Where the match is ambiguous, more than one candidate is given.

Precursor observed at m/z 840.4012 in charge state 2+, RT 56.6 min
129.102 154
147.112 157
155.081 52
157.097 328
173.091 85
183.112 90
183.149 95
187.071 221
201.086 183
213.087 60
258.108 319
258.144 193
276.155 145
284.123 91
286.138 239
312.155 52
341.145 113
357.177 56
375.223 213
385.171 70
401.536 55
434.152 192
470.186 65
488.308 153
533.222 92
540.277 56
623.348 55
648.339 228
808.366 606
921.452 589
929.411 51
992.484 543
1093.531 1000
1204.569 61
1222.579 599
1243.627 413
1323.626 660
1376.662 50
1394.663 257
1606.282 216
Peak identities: y1 +K 147.112, y2 +E 276.155, y3 +V 375.223, y4 +L 488.308, y5 +C(cam) 648.339, y6 +C(cam) 808.366, y7 +L 921.452, y8 +A 992.484, y9 +T 1093.531, y10 +E 1222.579, y11 +T 1323.626, y12 +A 1394.663, b2 +VG 157.097, b3 +E 286.138, b4 +A 357.177, y10-H2O 1204.569, y12-H2O 1376.662, a2 129.102, a3 258.144, AT-H2O internal 155.081, AT internal 173.091, GE internal 187.071, EA internal 201.086, GEA internal 258.108, LC(cam)C(cam) internal 434.152, C(cam)C(cam)LV internal 533.222
Proposed peptides:
- VGEATETALC(cam)C(cam)LVEK	very high, 99%
Molecular formula: C69H118N18O26S2 | Calculated mass: 1678.7906 Da | Precursor neutral mass: 1678.788 Da

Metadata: organism=Schistosoma mansoni. Experimental condition: material: esophageal fragment of adult worm; time: adult, 45 days after mouse infection. Peptides were generated by digestion with trypsin. Instrument for these spectra: Q Exactive HF.